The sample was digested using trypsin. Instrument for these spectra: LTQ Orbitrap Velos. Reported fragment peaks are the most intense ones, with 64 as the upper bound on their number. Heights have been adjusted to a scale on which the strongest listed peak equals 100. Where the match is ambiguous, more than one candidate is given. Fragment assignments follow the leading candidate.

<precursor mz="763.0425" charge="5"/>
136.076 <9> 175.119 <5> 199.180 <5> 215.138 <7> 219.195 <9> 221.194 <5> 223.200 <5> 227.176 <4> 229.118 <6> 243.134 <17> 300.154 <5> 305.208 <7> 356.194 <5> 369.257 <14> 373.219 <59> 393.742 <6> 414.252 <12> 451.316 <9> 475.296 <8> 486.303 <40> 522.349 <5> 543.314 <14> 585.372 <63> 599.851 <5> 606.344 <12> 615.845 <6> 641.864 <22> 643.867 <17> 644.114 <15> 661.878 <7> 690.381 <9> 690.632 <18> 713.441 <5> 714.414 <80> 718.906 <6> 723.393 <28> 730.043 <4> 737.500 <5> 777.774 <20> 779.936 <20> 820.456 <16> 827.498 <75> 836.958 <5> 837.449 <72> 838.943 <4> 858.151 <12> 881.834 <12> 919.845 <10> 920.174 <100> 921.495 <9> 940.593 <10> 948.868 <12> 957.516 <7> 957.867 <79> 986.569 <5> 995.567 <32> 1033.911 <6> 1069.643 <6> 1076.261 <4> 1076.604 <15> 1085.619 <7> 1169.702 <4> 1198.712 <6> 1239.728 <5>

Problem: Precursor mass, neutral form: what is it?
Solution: Applying (m/z − 1.00728) × 5 yields 3810.176 Da.

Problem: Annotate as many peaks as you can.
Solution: 136.076 [Imm-Y]; 175.119 [y(1)]; 199.180 [internal-LI-CO]; 215.138 [internal-IE-CO]; 227.176 [internal-LI]; 229.118 [internal-ID]; 243.134 [internal-IE]; 300.154 [internal-LAD]; 356.194 [y(3)-NH3]; 369.257 [b(1)++]; 373.219 [y(3)]; 414.252 [y(7)++]; 475.296 [b(3)++]; 486.303 [y(4)]; 585.372 [y(5)]; 606.344 [b(5)++]; 641.864 [b(6)++]; 713.441 [y(16)+++]; 714.414 [y(6)]; 723.393 [b(7)++]; 737.500 [b(1)]; 777.774 [b(12)+++]; 779.936 [b(8)++]; 820.456 [b(13)+++]; 827.498 [y(7)]; 837.449 [b(9)++]; 858.151 [b(14)+++]; 881.834 [b(15)+++]; 920.174 [b(16)+++]; 940.593 [y(8)]; 957.867 [b(17)+++]; 995.567 [b(18)+++]; 1069.643 [y(16)++]; 1076.261 [b(20)+++]; 1076.604 [b(20)+++ isotope]; 1239.728 [y(11)]

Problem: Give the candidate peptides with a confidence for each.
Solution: [iTRAQ8plex]-K[iTRAQ8plex]PDFDAYIDPQK[iTRAQ8plex]QLADLIIEVLPTR
Estimated probability: 0.99

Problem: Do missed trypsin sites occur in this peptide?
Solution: Yes, 1: after K12.

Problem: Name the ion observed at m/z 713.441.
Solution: m/z 713.441 corresponds to y(16)+++, i.e. the last 16 residues (PQKQLADLIIEVLPTR), charge 3+.

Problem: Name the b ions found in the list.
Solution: b1, b3, b5, b6, b7, b8, b9, b12, b13, b14, b15, b16, b17, b18 and b20.